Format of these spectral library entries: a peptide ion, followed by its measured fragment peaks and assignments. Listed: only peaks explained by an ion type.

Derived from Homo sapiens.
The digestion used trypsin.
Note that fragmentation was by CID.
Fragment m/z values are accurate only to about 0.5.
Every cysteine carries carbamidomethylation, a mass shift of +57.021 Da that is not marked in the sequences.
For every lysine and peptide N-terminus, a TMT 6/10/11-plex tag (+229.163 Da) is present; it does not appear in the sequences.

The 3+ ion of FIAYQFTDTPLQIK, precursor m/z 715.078
376.2 77 y(1)
414.4 45 y(5) 2+
464.9 17 y(6) 2+
489.3 67 y(2)
500.3 10 b(6) 2+
513.3 9 y(7)-H2O 2+
550.7 13 b(7) 2+
561.2 8 b(3)
562.2 3 b(3) M+1
572.9 3 y(8) 2+
617.4 27 y(3)
649.8 9 b(9)-H2O 2+
658.8 100 b(9) 2+
730.5 14 y(4)
754.9 10 b(11)-H2O 2+
763.9 10 b(11) 2+
819.0 16 b(12)-H2O 2+ or y(12)-NH3 2+
827.4 68 y(5) or y(12) 2+
884.6 69 b(13) 2+
928.4 8 y(6)
1043.5 6 y(7)
1100.5 9 b(7)
1215.5 8 b(8)
1216.4 4 b(8) M+1
1316.6 37 b(9)
1317.6 19 b(9) M+1
Probability: 0.99

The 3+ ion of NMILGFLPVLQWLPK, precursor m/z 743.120
376.1 5 y(1)
473.3 100 y(2)
474.2 9 y(2) M+1
509.7 3 b(7) 2+
586.4 24 y(3)
605.2 3 y(8) 2+
607.7 6 b(9) 2+
664.3 7 b(10) 2+
701.4 2 b(4)
728.4 6 b(11) 2+
772.4 9 y(4)
773.4 2 y(4) M+1
821.5 55 b(12) 2+
878.1 49 b(13) 2+
900.4 3 y(5)
905.4 6 b(6)
906.3 2 b(6) M+1
1018.4 14 b(7)
1019.5 6 b(7) M+1
1209.7 1 y(8)
1214.6 2 b(9)
1455.7 1 b(11)
Probability: 0.99

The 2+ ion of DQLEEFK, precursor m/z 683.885
345.2 22 b(1)
376.2 23 y(1)
445.2 7 a(2)
473.1 18 b(2)
523.3 36 y(2)
558.1 6 a(3)
586.3 16 b(3)
635.2 10 y(3)-NH3
652.3 32 y(3)
675.1 100 p-H2O 2+
715.2 20 b(4)
716.2 6 b(4) M+1
763.2 6 y(4)-H2O
781.3 19 y(4)
844.3 24 b(5)
845.3 6 b(5) M+1
894.4 15 y(5)
991.4 12 b(6)
1004.4 5 y(6)-H2O
1005.5 8 y(6)-NH3
1022.5 14 y(6)
Probability: 0.85
Alternative assignments: DQIEEFK 0.10